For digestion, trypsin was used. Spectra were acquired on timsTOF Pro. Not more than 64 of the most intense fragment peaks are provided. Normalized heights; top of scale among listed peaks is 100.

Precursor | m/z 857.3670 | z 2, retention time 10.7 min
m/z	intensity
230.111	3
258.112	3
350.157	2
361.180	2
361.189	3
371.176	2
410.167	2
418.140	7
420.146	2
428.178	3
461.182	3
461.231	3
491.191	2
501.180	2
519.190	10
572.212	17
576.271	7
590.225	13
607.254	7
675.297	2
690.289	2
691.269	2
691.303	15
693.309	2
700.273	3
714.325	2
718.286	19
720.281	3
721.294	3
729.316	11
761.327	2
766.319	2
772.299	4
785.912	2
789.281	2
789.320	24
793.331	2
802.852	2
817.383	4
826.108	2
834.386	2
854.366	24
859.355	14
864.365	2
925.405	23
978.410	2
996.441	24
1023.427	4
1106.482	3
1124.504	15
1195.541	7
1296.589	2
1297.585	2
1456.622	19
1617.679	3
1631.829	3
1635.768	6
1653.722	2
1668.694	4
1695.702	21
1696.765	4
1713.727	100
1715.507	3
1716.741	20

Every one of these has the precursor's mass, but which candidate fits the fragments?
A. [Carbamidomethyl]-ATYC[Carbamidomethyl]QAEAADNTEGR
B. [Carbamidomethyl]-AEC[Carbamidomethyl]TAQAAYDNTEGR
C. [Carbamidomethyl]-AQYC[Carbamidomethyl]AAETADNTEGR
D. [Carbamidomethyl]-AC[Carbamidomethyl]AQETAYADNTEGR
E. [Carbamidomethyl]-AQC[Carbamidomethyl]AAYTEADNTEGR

Result: B, [Carbamidomethyl]-AEC[Carbamidomethyl]TAQAAYDNTEGR. Count the b and y ions that match: 6 for A, 18 for B, 6 for C, 9 for D and 7 for E.

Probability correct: 85%
Fragment annotation:
y3 361.18
y5 576.27
y6 691.30
y7 854.37
y8 925.41
y9 996.44
y10 1124.50
y11 1195.54
y12 1296.59
y13 1456.62
y14^2 793.33
b2 258.11
b3 418.14
b4 519.19
b5 590.23
b6 718.29
b7 789.32
b9 1023.43
y10-18 1106.48
b4-18 501.18
b5-18 572.21
b6-18 700.27
b7-17 772.30
a2 230.11
a4 491.19
a6 690.29
a7 761.33
precursor 1713.73
internal-C[Carbamidomethyl]TAQ 461.18
y12 iso1 1297.59